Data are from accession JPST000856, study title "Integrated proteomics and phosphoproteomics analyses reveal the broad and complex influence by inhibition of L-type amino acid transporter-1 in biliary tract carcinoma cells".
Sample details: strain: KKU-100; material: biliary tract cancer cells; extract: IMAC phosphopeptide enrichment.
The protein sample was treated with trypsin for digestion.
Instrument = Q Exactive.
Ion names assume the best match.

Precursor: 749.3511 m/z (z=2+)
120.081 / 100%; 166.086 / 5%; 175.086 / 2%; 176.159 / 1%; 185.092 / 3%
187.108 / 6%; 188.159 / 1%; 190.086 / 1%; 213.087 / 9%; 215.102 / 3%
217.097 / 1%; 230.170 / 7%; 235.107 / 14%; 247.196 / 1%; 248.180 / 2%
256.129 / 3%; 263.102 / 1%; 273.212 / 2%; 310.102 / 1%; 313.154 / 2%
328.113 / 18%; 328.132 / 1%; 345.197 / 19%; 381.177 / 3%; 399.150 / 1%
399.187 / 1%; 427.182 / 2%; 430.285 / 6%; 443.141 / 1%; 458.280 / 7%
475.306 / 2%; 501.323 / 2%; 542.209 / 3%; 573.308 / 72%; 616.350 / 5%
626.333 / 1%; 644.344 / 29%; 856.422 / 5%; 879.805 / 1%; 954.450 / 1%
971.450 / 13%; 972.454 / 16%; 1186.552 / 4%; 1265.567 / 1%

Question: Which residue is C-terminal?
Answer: It is phenylalanine (F).

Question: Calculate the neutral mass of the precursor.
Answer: 1496.688 Da [(m/z − 1.00728) × 2].

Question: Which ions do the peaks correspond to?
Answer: {"166.086": "y1 +F", "313.154": "y2 +F", "345.197": "b1 +[+229.1629]-D", "458.280": "b2 +L", "573.308": "b3 +D", "644.344": "b4 +A", "856.422": "b6 +PD", "971.450": "b7 +D", "626.333": "b4-H2O", "430.285": "a2", "616.350": "a4", "185.092": "internal PD-CO", "187.108": "internal DV-CO", "213.087": "internal PD", "215.102": "internal DV", "235.107": "internal DF-CO", "263.102": "internal DF", "328.113": "internal PDD", "399.150": "internal DAPD", "427.182": "internal PDDV", "542.209": "internal PDDVD", "120.081": "F immonium", "230.170": "tag ion", "972.454": "b7 M+1"}

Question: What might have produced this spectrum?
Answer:
  [+229.1629]-DLDAPDDVDFF	0.99

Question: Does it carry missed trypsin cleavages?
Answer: Missed cleavages: none.

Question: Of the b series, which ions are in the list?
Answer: b1, b2, b3, b4, b6 and b7.

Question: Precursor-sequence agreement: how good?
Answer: Calculated m/z: 749.3510; error: +0.2 ppm.

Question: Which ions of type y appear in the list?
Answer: y1 and y2.